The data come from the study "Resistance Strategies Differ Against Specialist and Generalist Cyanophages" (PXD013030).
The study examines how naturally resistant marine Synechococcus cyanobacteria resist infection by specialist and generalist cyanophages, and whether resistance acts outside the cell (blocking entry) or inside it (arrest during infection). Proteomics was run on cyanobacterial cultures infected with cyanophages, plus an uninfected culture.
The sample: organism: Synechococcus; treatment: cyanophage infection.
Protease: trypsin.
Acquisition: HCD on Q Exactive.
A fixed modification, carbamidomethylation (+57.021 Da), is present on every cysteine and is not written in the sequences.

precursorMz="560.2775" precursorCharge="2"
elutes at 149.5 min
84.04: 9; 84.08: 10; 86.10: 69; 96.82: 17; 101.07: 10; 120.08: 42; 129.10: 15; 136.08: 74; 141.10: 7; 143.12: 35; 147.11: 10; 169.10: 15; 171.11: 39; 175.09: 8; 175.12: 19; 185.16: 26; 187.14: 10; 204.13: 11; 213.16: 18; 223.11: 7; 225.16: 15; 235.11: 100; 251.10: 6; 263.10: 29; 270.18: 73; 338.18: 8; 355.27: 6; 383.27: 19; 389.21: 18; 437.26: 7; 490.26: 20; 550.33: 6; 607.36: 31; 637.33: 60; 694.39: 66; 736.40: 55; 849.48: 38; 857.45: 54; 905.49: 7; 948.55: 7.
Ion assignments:
ion	m/z
y1 +R	175.12
y2 +Y	338.18
y4 +LV	550.33
y5 +G	607.36
y6 +S	694.39
y7 +Y	857.45
b2 +DF	263.10
a2	235.11
GL-CO internal	143.12
GL internal	171.11
LV-CO internal	185.16
LV internal	213.16
YS-CO internal	223.11
YS internal	251.10
GLV internal	270.18
immonium L/I	86.10
immonium F	120.08
immonium Y	136.08
Match: DFYSGLVYR [confident]
Elemental formula: C53H74N12O15
Theoretical neutral mass: 1118.5397 Da
Intensity explained: 65%
Bonds covered: 6 of 8
Residues whose order the peaks leave open: D1-F2, L6-V7